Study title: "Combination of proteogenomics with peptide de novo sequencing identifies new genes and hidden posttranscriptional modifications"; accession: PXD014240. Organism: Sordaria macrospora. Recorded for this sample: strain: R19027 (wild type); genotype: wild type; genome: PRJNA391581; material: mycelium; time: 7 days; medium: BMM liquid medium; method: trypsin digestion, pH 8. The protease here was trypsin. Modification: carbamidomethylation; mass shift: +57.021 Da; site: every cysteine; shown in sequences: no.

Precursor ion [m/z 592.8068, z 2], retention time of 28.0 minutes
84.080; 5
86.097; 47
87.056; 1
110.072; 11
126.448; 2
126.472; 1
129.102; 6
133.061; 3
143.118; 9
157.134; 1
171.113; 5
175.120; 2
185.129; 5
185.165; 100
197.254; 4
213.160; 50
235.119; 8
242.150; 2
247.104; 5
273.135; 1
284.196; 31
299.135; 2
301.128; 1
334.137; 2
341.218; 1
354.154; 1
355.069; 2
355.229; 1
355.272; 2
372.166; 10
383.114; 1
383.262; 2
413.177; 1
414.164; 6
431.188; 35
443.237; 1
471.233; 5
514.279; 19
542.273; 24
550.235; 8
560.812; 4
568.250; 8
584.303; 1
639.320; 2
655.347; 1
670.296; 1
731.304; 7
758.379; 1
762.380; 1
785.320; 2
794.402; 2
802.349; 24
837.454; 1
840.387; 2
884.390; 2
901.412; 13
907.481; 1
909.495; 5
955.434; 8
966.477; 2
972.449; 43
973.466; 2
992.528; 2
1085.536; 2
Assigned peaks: imm(L/I) 86.097; imm(N) 87.056; imm(H) 110.072; y1 133.061; AV-28 internal 143.118; IA-28 internal 157.134; AV internal 171.113; IA internal 185.129; a2 185.165; b2 213.160; HP internal 235.119; AVA internal 242.150; y2 247.104; YH-28 internal 273.135; b3 284.196; PSN internal 299.135; YH internal 301.128; y3 334.137; a4 355.272; AYH internal 372.166; b4 383.262; y4-18 413.177; y4-17 414.164; y4 431.188; VAYH internal 471.233; y5-18 550.235; y5 568.250; precursor-17^2+ 584.303; y6 731.304; y7-17 785.320; y7 802.349; y8-17 884.390; y8 901.412; y9-17 955.434; y9 972.449; y10 1085.536
Best hit: VIAVAYHPSNN (99%)
Elemental formula: C53H81N15O16
Monoisotopic mass: 1183.5986 Da
Precursor mass error: +0.4 ppm
Intensity explained: 82%
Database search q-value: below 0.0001
Organism: Sordaria macrospora
Precursor neutral mass: 1183.599 Da
Specificity: one end was not made by the enzyme
Order taken from the database: none